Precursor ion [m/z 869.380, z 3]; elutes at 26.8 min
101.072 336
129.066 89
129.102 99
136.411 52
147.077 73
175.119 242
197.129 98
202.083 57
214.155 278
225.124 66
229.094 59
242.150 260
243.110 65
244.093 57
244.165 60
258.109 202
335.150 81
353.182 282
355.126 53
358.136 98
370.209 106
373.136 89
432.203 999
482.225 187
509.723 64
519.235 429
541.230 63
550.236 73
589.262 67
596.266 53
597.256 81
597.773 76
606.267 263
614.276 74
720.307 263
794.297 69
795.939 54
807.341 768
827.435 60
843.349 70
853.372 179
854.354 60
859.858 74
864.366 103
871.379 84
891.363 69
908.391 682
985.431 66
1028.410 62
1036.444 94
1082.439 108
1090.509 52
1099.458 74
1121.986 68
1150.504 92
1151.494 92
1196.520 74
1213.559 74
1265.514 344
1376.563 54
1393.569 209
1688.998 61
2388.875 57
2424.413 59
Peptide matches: {"QLQEDQENNLQDNQTSNSSPC[+57.0215]R via the M+1 peak": "90%"}
PTMs: carbamidomethylation on C21; Elemental formula: C100H161N35O45S; Matched intensity: 80%; Cleavages seen: 17 of 21; From protein: PHD finger protein 3 (PHF3, Q92576); Order taken from the database: Q1-L2, E4-D5, Q6-E7, D12-N13
Peak identities: 101.072 -> a1, 175.119 -> y1, 202.083 -> int. SN, 214.155 -> a2, 225.124 -> b2-NH3, 229.094 -> int. NN, 242.150 -> b2, 243.110 -> int. NQ, 244.093 -> int. DQ, 258.109 -> int. QE, 335.150 -> y2, 353.182 -> b3-NH3, 355.126 -> int. QED-H2O, 358.136 -> int. ENN, 370.209 -> b3, 373.136 -> int. QED, 432.203 -> y3, 482.225 -> b4-NH3, 509.723 -> y9-H2O^2, 519.235 -> y4, 596.266 -> b5-H2O, 597.256 -> b5-NH3, 606.267 -> y5, 614.276 -> b5, 720.307 -> y6, 807.341 -> y7, 853.372 -> b7-H2O, 854.354 -> b7-NH3, 871.379 -> b7, 891.363 -> y8-NH3, 908.391 -> y8, 985.431 -> b8, 1036.444 -> y9, 1082.439 -> b9-NH3, 1099.458 -> b9, 1265.514 -> y11, 1376.563 -> y12-NH3, 1393.569 -> y12

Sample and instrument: The sample under study is from Homo sapiens. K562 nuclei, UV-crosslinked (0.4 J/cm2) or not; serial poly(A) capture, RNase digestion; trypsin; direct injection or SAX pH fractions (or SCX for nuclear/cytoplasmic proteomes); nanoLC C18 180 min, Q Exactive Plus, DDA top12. Sample details: strain: K562; material: nuclear fraction; extract: total protein; method: nanoLC-MS/MS Q Exactive Plus, data-dependent. Digestion was done with trypsin. Peptides were fragmented with HCD.